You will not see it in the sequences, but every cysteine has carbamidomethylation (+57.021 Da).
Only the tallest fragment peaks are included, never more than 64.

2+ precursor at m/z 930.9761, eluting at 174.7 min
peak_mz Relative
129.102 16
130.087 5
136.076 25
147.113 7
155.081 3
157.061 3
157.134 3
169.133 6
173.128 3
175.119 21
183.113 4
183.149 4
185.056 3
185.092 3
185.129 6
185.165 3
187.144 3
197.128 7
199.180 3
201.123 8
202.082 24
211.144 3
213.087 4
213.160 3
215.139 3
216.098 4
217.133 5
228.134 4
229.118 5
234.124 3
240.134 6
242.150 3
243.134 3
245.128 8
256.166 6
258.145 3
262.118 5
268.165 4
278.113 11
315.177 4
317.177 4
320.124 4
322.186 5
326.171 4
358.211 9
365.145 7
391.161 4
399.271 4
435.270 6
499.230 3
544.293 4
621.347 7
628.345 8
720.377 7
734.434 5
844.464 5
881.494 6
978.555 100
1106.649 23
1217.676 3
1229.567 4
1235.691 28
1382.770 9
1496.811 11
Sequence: SNYNFEKPFLWLFR
Probability: 99%
Mods: none | Share of listed intensity explained: 66% | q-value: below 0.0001 | Taxon: Schistosoma mansoni | Order not shown by the fragments: S1-N2
Matched peaks:
m/z 136.076: imm. Y
m/z 175.119: y1
m/z 185.056: b2-NH3
m/z 202.082: b2
m/z 217.133: internal PF-CO
m/z 234.124: internal NF-CO
m/z 240.134: internal EK-H2O
m/z 245.128: internal PF
m/z 258.145: internal EK
m/z 262.118: internal NF
m/z 278.113: internal NY
m/z 322.186: y2
m/z 358.211: internal PFL
m/z 365.145: b3
m/z 391.161: internal NFE
m/z 435.270: y3
m/z 544.293: internal PFLW
m/z 621.347: y4
m/z 734.434: y5
m/z 881.494: y6
m/z 978.555: y7
m/z 1106.649: y8
m/z 1217.676: y9-H2O
m/z 1235.691: y9
m/z 1382.770: y10
m/z 1496.811: y11

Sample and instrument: Biological source: Schistosoma mansoni. Sample details: material: male head; time: adult, 45 days after mouse infection; sex: male. Peptides were generated by digestion with trypsin.